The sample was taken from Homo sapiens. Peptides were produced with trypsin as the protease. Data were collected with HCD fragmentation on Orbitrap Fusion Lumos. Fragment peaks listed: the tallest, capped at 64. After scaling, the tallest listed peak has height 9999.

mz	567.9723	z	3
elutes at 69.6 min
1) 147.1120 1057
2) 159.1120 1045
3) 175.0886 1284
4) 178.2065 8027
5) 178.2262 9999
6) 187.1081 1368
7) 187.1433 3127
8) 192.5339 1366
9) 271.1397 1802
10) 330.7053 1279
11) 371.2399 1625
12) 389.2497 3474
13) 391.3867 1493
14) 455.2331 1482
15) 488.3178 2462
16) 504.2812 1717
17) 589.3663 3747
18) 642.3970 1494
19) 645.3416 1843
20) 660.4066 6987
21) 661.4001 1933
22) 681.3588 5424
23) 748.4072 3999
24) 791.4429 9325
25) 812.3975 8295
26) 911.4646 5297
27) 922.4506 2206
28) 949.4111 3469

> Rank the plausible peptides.
LPAAGVGDMVMATVK(gg)K, probability 98%

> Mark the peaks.
147.1120,y1
330.7053,y5 2+
371.2399,y2-H2O
389.2497,y2
488.3178,y3
589.3663,y4
642.3970,y5-H2O
660.4066,y5
681.3588,b8
791.4429,y6
812.3975,b9
911.4646,b10